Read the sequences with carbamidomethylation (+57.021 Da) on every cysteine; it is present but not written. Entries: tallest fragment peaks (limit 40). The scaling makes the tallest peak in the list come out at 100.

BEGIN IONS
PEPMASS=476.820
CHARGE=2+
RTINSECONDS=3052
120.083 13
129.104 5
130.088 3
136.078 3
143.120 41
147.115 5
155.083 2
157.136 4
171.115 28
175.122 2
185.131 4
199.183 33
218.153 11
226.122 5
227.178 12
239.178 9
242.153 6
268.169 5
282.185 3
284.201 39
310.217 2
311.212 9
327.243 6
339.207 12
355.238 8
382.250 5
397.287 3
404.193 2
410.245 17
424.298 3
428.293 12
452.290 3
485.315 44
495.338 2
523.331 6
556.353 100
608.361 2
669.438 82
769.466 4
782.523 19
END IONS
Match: GLIIAGPLAK
Posterior probability: 0.99
Elemental formula: C45H81N11O11; Share of listed intensity explained: 84%; Bond coverage: 7 of 9; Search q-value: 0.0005; Organism: Carnobacterium maltaromaticum; Measured neutral mass: 951.625 Da; Order not fixed by the main ion series: G1-L2, P7-L8
Marked peaks: y1-H2O 129.104, y1-NH3 130.088, a2 143.120, y1 147.115, internal-GP 155.083, internal-IA-CO 157.136, b2 171.115, internal-IA 185.131, internal-LI-CO 199.183, y2 218.153, internal-AGP 226.122, internal-LI 227.178, internal-IAG 242.153, internal-GPL 268.169, internal-PLA 282.185, b3 284.201, internal-IAGP 339.207, internal-IIAG 355.238, b4 397.287, y4 428.293, y5 485.315, y6 556.353, y7 669.438, y8 782.523

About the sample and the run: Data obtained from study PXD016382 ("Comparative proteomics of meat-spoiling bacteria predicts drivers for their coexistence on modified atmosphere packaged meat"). Conditions of this sample: material: bacterial cells; medium: meat simulation medium; time: exponential growth phase. Digestion: trypsin. How were the spectra acquired? On Q Exactive HF-X, using HCD.